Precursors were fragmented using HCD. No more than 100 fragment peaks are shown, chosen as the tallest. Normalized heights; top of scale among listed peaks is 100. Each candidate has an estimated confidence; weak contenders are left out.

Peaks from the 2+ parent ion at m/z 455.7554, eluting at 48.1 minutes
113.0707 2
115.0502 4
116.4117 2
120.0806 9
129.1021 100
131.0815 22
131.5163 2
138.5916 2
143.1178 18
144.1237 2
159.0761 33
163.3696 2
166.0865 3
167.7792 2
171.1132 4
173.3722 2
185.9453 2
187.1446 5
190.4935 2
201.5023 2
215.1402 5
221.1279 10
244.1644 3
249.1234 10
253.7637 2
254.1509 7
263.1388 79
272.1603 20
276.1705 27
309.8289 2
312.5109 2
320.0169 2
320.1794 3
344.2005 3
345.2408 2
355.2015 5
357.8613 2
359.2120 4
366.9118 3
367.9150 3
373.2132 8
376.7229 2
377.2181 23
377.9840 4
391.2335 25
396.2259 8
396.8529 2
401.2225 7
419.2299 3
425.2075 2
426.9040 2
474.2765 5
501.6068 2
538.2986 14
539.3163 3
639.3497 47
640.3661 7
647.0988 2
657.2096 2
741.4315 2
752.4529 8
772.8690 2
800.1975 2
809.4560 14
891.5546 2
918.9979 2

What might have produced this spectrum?
TGITFKPF
Assignment confidence: 0.99

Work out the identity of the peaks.
120.0806 (immonium F) | 131.0815 (a(2)) | 143.1178 (internal GI-CO) | 159.0761 (b(2)) | 166.0865 (y(1)) | 171.1132 (internal GI) | 187.1446 (internal IT-CO) | 215.1402 (internal IT) | 221.1279 (internal TF-CO) | 244.1644 (a(3)) | 249.1234 (internal TF) | 254.1509 (b(3)-H2O) | 263.1388 (y(2)) | 272.1603 (b(3)) | 276.1705 (internal FK) | 320.1794 (y(5)²⁺) | 355.2015 (b(4)-H2O) | 376.7229 (y(6)²⁺) | 377.2181 (internal TFK) | 391.2335 (y(3)) | 396.2259 (y(7)-H2O²⁺) | 419.2299 (internal GITF) | 538.2986 (y(4)) | 639.3497 (y(5)) | 809.4560 (y(7))